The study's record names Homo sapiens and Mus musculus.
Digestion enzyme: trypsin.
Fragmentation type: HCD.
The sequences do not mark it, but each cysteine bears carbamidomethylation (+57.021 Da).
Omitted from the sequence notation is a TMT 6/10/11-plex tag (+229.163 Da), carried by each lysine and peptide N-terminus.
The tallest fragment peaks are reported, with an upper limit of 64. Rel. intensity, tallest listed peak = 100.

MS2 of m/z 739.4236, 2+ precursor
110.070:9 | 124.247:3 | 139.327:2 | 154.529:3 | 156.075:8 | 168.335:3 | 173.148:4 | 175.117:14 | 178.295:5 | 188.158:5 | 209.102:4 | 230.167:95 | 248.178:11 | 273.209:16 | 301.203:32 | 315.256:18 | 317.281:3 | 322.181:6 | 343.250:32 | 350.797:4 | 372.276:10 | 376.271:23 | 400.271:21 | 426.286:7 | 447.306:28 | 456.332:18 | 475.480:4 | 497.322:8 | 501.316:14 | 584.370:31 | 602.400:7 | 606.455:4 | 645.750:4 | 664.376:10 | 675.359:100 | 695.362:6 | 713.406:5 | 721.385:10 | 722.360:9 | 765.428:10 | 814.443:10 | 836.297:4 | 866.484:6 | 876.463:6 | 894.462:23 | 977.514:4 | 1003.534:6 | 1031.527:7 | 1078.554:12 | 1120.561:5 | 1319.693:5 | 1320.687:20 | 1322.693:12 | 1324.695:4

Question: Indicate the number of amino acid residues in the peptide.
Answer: 9 residues long.

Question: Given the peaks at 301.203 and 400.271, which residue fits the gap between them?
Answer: Subtraction gives 99.068, which matches the residue mass of valine (V) (99.068).

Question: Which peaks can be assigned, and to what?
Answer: 110.070 -> imm(H) | 230.167 -> cleaved tag | 273.209 -> a1 | 301.203 -> b1 | 372.276 -> a2 | 376.271 -> y1 | 400.271 -> b2 | 447.306 -> y2 | 501.316 -> b3 | 584.370 -> y3 | 664.376 -> b4 | 713.406 -> y4 | 765.428 -> b5 | 814.443 -> y5 | 876.463 -> b6-H2O | 894.462 -> b6 | 977.514 -> y6 | 1003.534 -> a7 | 1031.527 -> b7 | 1078.554 -> y7

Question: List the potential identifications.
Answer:
  AVTYTEHAK [confident, 99%]

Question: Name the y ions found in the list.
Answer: y1, y2, y3, y4, y5, y6 and y7.

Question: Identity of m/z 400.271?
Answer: The signal at m/z 400.271 is annotated b2: the first 2 residues (AV), charge 1+.

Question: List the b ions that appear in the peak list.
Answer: b1, b2, b3, b4, b5, b6 and b7.

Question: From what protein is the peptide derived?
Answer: Histone H4 (H4C1, P62805, Homo sapiens), residues 70 to 78; number of other genes with the same peptide: 1.